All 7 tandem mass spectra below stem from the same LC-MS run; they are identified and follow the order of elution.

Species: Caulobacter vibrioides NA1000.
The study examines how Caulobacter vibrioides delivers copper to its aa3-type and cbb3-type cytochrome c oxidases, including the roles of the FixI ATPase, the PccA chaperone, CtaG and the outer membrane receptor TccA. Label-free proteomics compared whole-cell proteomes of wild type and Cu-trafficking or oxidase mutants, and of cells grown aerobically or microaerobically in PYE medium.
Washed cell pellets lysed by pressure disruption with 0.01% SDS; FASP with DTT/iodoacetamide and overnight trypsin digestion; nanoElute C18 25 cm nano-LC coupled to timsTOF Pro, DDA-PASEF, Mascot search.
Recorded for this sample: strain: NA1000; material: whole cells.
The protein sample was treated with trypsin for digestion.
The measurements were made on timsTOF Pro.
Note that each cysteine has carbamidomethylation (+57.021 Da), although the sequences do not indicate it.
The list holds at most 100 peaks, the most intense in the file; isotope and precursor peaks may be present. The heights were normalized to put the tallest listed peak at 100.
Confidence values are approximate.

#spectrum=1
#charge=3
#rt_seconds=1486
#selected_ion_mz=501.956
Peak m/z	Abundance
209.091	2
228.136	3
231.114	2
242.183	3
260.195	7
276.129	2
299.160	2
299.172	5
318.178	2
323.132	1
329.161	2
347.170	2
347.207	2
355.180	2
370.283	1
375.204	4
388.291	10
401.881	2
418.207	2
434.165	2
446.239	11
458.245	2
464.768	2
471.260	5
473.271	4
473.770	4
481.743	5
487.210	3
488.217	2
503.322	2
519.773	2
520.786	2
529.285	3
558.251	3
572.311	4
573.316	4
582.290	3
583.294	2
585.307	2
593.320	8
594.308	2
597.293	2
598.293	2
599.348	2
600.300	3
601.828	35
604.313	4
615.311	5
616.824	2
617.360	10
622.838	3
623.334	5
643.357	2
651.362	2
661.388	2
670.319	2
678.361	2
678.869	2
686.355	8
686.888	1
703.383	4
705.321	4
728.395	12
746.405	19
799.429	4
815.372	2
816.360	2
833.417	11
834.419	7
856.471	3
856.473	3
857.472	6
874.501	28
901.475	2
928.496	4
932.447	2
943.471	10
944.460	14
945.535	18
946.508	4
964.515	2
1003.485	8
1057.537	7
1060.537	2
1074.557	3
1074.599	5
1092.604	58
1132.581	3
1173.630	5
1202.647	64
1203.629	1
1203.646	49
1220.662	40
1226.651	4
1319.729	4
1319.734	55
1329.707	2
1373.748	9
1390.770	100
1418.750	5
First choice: IAVQFAKENDKLK
Estimated confidence: 0.99
Elemental formula: C68H114N18O20
Theoretical neutral mass: 1502.8457 Da
From protein: Large ribosomal subunit protein uL10 (rplJ, B8GZW1)
Peak assignments: internal-VQ at 228.136; y2 at 260.195; internal-AVQ at 299.172; internal-QFA at 347.170; internal-FAK at 347.207; y3-H2O at 370.283; internal-VQF at 375.204; y3 at 388.291; internal-AVQF at 446.239; y8^2 at 473.271; y8^2 13C at 473.770; y5-H2O at 599.348; y10-H2O^2 at 601.828; y5 at 617.360; b11^2 at 622.838; y11-H2O^2 at 651.362; y12-H2O^2 at 686.888; y6-H2O at 728.395; y6 at 746.405; y7-NH3 at 857.472; y7 at 874.501; y8 at 945.535; y9-H2O at 1074.599; y9 at 1092.604; y10-H2O at 1202.647; y10-NH3 at 1203.629; y10-H2O 13C at 1203.646; y10 at 1220.662; b11-H2O at 1226.651; y11 at 1319.734; y12-NH3 at 1373.748; y12 at 1390.770

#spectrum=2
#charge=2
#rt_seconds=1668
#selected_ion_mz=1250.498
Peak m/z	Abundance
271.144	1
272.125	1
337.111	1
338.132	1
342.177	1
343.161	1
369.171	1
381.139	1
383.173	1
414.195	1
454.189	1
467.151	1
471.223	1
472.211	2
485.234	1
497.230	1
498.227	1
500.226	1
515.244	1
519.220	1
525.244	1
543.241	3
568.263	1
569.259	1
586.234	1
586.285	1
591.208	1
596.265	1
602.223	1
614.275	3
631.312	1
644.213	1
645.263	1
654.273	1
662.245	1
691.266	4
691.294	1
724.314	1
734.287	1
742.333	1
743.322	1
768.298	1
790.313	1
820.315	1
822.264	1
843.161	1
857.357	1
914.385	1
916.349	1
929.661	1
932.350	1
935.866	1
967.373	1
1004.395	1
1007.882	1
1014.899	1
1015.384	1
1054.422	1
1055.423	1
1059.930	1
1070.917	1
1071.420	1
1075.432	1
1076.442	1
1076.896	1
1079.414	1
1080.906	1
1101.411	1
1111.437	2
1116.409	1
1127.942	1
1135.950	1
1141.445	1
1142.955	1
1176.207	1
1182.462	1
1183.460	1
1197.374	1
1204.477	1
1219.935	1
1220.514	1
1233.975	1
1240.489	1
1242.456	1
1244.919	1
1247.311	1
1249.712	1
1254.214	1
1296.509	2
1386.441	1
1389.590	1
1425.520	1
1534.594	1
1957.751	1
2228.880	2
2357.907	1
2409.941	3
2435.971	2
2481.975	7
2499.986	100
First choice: AAEAEAAQDM[Oxidation]AEGGAGSFEGDHYEA
Estimated confidence: 0.90
Elemental formula: C102H146N28O44S
Theoretical neutral mass: 2498.9768 Da
From protein: Large ribosomal subunit protein bL9 (rplI, B8GVN4)
Peak assignments: b3 at 272.125; b4 at 343.161; b5-H2O at 454.189; b5 at 472.211; a6 at 515.244; y4 at 519.220; b6 at 543.241; a7 at 586.285; b7-H2O at 596.265; b7 at 614.275; y6 at 691.266; b8-H2O at 724.314; b8 at 742.333; y7 at 820.315; b9 at 857.357; y8 at 967.373; b10 at 1004.395; y20^2 at 1014.899; y9 at 1054.422; b22^2 at 1059.930; y21-NH3^2 at 1070.917; y21-NH3^2 13C at 1071.420; b11 at 1075.432; b11 13C at 1076.442; y21^2 at 1079.414; y10 at 1111.437; b23^2 at 1141.445; y11 at 1182.462; y11 13C at 1183.460; b12 at 1204.477; y13 at 1296.509; y19 at 1957.751; y22 at 2228.880; y23 at 2357.907; prec at 2499.986

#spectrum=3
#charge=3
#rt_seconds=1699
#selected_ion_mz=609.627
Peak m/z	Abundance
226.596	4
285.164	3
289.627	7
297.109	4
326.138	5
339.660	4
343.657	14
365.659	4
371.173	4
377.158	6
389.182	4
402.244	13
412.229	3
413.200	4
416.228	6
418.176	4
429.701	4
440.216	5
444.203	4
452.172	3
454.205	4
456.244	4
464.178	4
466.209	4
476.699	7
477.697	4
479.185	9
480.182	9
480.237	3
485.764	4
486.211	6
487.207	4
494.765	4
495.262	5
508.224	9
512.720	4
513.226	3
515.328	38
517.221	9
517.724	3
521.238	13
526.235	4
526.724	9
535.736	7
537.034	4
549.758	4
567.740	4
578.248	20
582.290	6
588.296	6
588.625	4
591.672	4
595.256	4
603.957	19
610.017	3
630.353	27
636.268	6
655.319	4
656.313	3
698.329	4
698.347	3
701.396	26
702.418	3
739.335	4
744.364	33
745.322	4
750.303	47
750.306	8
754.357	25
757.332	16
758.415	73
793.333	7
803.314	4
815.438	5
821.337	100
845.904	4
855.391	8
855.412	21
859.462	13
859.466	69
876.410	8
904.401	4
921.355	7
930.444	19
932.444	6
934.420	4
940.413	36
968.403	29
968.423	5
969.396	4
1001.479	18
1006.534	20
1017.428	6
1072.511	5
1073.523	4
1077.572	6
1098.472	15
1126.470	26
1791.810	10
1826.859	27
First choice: HM[Oxidation]GHVGDAFTGADLVQR
Estimated confidence: 0.99
Elemental formula: C77H119N25O25S
Theoretical neutral mass: 1825.8530 Da
From protein: Amidophosphoribosyltransferase (purF, A0A0H3C8U0)
Peak assignments: y2-H2O at 285.164; b5^2 at 289.627; y3 at 402.244; internal-DLVQ at 456.244; b4 at 479.185; y9-H2O^2 at 494.765; y9-NH3^2 at 495.262; y4 at 515.328; b10-H2O^2 at 526.235; b5 at 578.248; y11-NH3^2 at 588.296; prec-NH3^3 at 603.957; y5 at 630.353; y6 at 701.396; b7 at 750.303; b8-CH4SO at 757.332; y7 at 758.415; b8-H2O at 803.314; b8 at 821.337; y8 at 859.462; b9-CH4SO at 904.401; a9 at 940.413; b9 at 968.403; y9 at 1006.534; y10 at 1077.572; a11 at 1098.472; b11 at 1126.470; prec at 1826.859
Further peaks fit a co-eluting peptide: FAAWAEQSGPR, charge 2, m/z 610.30; its peaks: y4 at 416.228; y7 at 744.364; y8 at 930.444; y9 at 1001.479; y10 at 1072.511

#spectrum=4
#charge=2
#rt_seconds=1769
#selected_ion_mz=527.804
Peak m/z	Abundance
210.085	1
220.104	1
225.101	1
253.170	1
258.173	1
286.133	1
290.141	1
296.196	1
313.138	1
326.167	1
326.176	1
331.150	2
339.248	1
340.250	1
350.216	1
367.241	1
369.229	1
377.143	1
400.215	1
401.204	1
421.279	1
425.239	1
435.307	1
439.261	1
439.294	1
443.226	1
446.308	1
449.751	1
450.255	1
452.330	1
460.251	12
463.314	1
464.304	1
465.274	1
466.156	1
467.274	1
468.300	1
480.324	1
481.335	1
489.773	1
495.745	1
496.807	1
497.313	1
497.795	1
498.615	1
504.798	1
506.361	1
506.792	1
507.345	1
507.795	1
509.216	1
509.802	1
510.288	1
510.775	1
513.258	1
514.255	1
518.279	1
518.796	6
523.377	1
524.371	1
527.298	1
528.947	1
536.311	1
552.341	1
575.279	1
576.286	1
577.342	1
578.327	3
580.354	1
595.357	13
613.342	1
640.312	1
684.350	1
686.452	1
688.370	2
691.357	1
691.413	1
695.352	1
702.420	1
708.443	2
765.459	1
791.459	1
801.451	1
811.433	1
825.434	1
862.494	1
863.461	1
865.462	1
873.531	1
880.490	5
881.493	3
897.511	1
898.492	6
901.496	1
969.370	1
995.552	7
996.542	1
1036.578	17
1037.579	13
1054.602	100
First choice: RPILDLGDR
Estimated confidence: 0.99
Elemental formula: C45H79N15O14
Theoretical neutral mass: 1053.5931 Da
From protein: Spx/MgsR-related protein (CCNA_01714, A0A0H3CA40)
Peak assignments: y2 at 290.141; a3 at 339.248; b3-NH3 at 350.216; b3 at 367.241; y4-NH3 at 443.226; y8^2 at 449.751; y8^2 13C at 450.255; y4 at 460.251; b4 at 480.324; prec-H2O^2 at 518.796; internal-PILDL at 552.341; y5 at 575.279; y5 13C at 576.286; b5-H2O at 577.342; b5-NH3 at 578.327; b5 at 595.357; y6 at 688.370; b6-NH3 at 691.413; b6 at 708.443; b7 at 765.459; y7 at 801.451; b8-NH3 at 863.461; b8 at 880.490; b8 13C at 881.493; y8 at 898.492; prec at 1054.602

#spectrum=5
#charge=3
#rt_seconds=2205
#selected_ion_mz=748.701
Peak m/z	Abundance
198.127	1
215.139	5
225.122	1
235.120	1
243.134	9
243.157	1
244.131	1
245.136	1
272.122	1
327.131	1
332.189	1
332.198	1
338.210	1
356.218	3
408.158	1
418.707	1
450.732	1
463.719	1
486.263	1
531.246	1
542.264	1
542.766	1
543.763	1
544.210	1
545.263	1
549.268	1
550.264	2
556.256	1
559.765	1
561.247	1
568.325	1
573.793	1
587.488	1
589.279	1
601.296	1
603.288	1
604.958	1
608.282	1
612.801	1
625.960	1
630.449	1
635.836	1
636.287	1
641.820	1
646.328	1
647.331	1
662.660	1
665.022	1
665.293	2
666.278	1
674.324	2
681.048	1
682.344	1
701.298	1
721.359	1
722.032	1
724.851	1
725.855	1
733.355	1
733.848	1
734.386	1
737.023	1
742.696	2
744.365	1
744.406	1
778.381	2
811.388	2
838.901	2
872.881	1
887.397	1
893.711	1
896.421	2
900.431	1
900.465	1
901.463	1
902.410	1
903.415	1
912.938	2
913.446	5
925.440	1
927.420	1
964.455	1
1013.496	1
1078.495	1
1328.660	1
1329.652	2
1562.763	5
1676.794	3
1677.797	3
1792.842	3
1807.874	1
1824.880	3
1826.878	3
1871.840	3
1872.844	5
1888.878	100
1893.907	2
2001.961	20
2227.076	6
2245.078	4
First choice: ELIPDNPHLHNWLDM[Oxidation]AGQK
Estimated confidence: 0.99
Elemental formula: C99H150N28O30S
Theoretical neutral mass: 2243.0793 Da
From protein: Urocanate hydratase (hutU, B8H2R9)
Peak assignments: a2 at 215.139; b2-H2O at 225.122; internal-PH at 235.120; b2 at 243.134; internal-PDN at 327.131; y3 at 332.189; b3-H2O at 338.210; b3 at 356.218; y9-NH3^2 at 531.246; y5 at 550.264; y6-CH4SO at 601.296; y10^2 at 608.282; y6 at 665.293; internal-PDNPHL at 674.324; b6 at 682.344; b12-H2O^2 at 724.851; y12^2 at 733.355; prec-H2O^3 at 742.696; y7 at 778.381; y14^2 at 838.901; y15^2 at 896.421; y8 at 964.455; y9 at 1078.495; y11 at 1328.660; y13 at 1562.763; y14 at 1676.794; y14 13C at 1677.797; y16-CH4SO at 1824.880; y16-NH3 at 1871.840; y16-NH3 13C at 1872.844; y16 at 1888.878; y17 at 2001.961

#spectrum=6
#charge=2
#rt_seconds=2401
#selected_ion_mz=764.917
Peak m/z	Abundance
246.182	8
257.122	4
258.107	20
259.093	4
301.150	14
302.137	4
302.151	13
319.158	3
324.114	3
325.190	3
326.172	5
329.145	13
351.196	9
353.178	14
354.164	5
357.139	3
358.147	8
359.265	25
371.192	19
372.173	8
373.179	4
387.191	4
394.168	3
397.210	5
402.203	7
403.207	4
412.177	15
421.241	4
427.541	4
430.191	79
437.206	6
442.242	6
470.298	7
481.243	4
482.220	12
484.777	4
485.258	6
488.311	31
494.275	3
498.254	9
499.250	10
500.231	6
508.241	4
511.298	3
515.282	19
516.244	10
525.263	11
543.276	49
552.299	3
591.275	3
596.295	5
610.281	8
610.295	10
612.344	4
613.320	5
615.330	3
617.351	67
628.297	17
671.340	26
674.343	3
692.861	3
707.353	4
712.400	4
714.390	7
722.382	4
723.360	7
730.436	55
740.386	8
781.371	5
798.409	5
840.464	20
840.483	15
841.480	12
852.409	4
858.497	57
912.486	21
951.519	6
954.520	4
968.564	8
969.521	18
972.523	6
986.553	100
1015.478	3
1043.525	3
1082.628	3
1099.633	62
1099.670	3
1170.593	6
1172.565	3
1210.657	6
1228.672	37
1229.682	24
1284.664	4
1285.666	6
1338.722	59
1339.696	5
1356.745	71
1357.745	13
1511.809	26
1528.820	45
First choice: TAQEIQQIEELVK
Estimated confidence: 0.99
Elemental formula: C66H113N17O24
Theoretical neutral mass: 1527.8144 Da
From protein: Flagellar M-ring protein (fliF, Q04954)
Peak assignments: y2 at 246.182; internal-QQ at 257.122; internal-QE at 258.107; internal-EE at 259.093; b3 at 301.150; internal-AQE at 329.145; y3 at 359.265; internal-QEI at 371.192; b4-H2O at 412.177; y7-NH3^2 at 421.241; b4 at 430.191; y4-H2O at 470.298; y8-H2O^2 at 484.777; y8-NH3^2 at 485.258; y4 at 488.311; internal-QEIQ at 499.250; a5 at 515.282; b5-H2O at 525.263; b5 at 543.276; y5 at 617.351; b6 at 671.340; y12^2 at 714.390; y6 at 730.436; b7-H2O at 781.371; y7-H2O at 840.483; y7-H2O 13C at 841.480; y7 at 858.497; b8 at 912.486; y8-NH3 at 969.521; y8 at 986.553; y9-NH3 at 1082.628; y9 at 1099.633; y10-H2O at 1210.657; y10 at 1228.672; y10 13C at 1229.682; y11-H2O at 1338.722; y11-NH3 at 1339.696; y11 at 1356.745; y11 13C at 1357.745; prec at 1528.820

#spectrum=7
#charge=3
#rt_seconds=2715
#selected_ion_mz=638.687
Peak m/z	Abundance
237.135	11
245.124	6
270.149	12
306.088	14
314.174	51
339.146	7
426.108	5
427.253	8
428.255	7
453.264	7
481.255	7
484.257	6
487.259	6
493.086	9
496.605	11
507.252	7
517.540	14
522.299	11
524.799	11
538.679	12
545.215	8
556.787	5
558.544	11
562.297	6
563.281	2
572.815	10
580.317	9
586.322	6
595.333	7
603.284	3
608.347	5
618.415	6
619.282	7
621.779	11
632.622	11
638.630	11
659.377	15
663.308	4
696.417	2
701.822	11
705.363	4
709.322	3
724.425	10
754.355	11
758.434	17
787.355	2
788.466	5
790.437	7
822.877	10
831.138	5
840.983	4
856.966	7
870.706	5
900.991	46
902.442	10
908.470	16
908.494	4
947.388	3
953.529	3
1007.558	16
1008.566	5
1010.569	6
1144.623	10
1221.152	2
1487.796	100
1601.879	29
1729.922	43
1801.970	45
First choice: IAELPFVHVGESLAYLR
Estimated confidence: 0.99
Elemental formula: C90H140N22O24
Theoretical neutral mass: 1913.0411 Da
From protein: Stalk cross-band protein StpA (stpA, A0A0H3CCF8)
Peak assignments: b3 at 314.174; b4 at 427.253; internal-ELPF at 487.259; y4 at 522.299; y10^2 at 572.815; y15-NH3^2 at 856.966; y16^2 at 900.991; y8 at 908.494; y9 at 1007.558; y9 13C at 1008.566; y10 at 1144.623; y13 at 1487.796; y15 at 1729.922